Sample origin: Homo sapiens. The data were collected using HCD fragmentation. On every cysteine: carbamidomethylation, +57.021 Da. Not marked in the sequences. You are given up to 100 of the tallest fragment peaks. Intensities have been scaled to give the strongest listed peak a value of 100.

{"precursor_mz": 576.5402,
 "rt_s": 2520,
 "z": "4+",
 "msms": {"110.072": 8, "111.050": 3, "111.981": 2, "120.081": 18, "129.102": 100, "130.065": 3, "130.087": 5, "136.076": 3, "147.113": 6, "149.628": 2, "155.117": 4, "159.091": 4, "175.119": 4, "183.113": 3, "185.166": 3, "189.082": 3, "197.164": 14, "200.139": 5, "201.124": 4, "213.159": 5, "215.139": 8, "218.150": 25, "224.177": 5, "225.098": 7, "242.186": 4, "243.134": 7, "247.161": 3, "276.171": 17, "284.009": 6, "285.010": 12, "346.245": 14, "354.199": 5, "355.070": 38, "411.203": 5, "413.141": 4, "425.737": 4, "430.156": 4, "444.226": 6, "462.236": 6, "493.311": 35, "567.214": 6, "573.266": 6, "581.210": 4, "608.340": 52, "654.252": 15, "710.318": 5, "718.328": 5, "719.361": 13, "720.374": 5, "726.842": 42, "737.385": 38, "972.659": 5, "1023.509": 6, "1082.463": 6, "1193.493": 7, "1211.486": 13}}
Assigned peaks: 129.102 = y1-H2O+ | 608.340 = y5+ | 726.842 = b12++ | 737.385 = y6+ | 493.311 = y4+ | 218.150 = y2+ | 120.081 = imm. F | 276.171 = int FK | 346.245 = y3+ | 215.139 = int IE-CO | 110.072 = imm. H | 225.098 = int SH | 243.134 = int IE | 147.113 = y1+ | 462.236 = int DFKA | 224.177 = b2-H2O+ | 200.139 = y2-H2O+ | 718.328 = b12-NH3++ | 130.087 = y1-NH3+ | 354.199 = b3-NH3+ | 242.186 = b2+ | 201.124 = y2-NH3+ | 430.156 = int QDAD | 159.091 = imm. W | 425.737 = y7++ | 247.161 = y4++
Proposed peptides:
#1 KIEWLESHQDADIEDFKAK via the M+1 peak, 0.90
Modified residues: none; Theoretical neutral mass: 2301.1277 Da; Cleavages seen: 8 of 18; From protein: Endoplasmic reticulum chaperone BiP (HSPA5, P11021); Residues: 601-619; Taxon: Homo sapiens; Observed mass: 2302.132 Da (M+1 peak)